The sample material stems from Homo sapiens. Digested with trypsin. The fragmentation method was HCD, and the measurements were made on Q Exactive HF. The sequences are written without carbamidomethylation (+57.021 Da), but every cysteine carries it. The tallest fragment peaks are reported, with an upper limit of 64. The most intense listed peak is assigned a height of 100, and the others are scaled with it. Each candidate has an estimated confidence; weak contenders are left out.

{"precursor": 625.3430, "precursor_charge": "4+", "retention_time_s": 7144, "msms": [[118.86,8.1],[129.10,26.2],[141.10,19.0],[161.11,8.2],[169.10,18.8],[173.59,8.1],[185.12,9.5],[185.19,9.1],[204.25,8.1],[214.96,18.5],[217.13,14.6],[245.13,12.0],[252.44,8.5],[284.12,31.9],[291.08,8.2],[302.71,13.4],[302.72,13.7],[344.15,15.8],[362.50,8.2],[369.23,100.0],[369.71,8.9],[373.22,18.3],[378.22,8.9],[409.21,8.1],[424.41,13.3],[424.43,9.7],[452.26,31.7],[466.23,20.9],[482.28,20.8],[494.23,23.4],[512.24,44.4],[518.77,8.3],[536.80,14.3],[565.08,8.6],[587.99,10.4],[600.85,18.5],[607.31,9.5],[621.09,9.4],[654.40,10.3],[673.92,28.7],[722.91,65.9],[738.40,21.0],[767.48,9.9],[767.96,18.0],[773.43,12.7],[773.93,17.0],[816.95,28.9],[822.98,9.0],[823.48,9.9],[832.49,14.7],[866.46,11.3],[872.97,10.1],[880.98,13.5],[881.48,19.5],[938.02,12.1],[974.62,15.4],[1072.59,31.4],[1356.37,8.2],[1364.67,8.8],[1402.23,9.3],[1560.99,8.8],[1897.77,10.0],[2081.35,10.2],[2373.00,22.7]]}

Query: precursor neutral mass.
By the relation M = (m/z − 1.00728) × 4, M is 2497.343 Da.

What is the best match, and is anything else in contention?
PADLDLIQSTPFKPLALKT(+79.97)PPR
Confidence in the match: very strong

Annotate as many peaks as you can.
141.10 a2+, 169.10 b2+, 185.12 y3++, 217.13 PF-CO internal, 245.13 PF internal, 284.12 b3+, 344.15 DLD internal, 369.23 y3+, 373.22 PFK internal, 452.26 y4-H3PO4+, 482.28 y12+++, 494.23 b5-H2O+, 512.24 b5+, 536.80 y9++, 600.85 y10++, 607.31 b6-H2O+, 621.09 prec-NH3++++, 654.40 PFKPLA internal, 673.92 y12-H3PO4++, 722.91 y12++, 738.40 b7+, 767.96 y14-H3PO4++, 773.43 y13++, 773.93 y13++ iso1, 816.95 y14++, 866.46 b8+, 880.98 y15++, 881.48 y15++ iso1, 974.62 y9-H3PO4+, 1072.59 y9+

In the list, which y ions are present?
y3, y9, y10, y12, y13, y14 and y15.

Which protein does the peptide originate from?
Mitochondrial fission factor (MFF, Q9GZY8), residues 97 to 118.